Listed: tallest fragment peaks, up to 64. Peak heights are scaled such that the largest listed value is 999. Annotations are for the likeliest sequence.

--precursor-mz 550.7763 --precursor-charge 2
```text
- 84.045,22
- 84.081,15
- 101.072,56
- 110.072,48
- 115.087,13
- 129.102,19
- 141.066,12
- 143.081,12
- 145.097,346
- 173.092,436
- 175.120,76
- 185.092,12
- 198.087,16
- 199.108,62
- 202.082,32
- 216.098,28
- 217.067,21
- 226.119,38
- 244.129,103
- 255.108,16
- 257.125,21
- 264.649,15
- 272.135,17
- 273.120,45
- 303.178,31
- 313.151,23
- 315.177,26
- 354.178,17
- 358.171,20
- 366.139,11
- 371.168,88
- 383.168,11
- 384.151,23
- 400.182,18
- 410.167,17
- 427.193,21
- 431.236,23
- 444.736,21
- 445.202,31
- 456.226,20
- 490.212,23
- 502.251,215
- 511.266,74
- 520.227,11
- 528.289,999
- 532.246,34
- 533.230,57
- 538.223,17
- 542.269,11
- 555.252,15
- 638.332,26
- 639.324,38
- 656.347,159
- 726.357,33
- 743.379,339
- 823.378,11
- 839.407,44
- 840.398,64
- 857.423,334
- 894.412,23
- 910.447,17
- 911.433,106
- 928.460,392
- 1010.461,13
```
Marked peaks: 84.045 -> imm. Q-NH3, 101.072 -> imm. Q, 115.087 -> int. AA-CO, 143.081 -> int. AA, 145.097 -> a_2, 173.092 -> b_2, 175.120 -> y_1, 198.087 -> int. SQ-H2O, 202.082 -> int. NS, 216.098 -> int. SQ, 226.119 -> b_3-H2O, 244.129 -> b_3, 255.108 -> int. ANS-H2O, 257.125 -> int. QQ, 273.120 -> int. ANS, 303.178 -> y_2, 313.151 -> int. SQP, 354.178 -> int. QPQ, 358.171 -> b_4, 427.193 -> b_5-H2O, 431.236 -> y_3, 445.202 -> b_5, 511.266 -> y_4-NH3, 528.289 -> y_4, 555.252 -> b_6-H2O, 639.324 -> y_5-NH3, 656.347 -> y_5, 726.357 -> y_6-NH3, 743.379 -> y_6, 839.407 -> y_7-H2O, 840.398 -> y_7-NH3, 857.423 -> y_7, 910.447 -> y_8-H2O, 911.433 -> y_8-NH3, 928.460 -> y_8
First choice: TAANSQPQQR
Reliability: 99%
Elemental formula: C43H73N17O17
Monoisotopic mass: 1099.5370 Da
Mass error: +0.9 ppm
Matched intensity: 82%
Bonds covered: 8 of 9
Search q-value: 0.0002
Source protein: Nuclear receptor coactivator 5 (NCOA5, Q9HCD5)
Location: 467-476
Protein's organism: Homo sapiens
Observed mass: 1099.538 Da
Order not fixed by the main ion series: T1-A2

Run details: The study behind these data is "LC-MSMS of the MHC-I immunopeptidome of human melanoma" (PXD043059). Material from Homo sapiens was analysed. A protease was not used on the sample before the peptides were measured. Instrument of acquisition: orbitrap.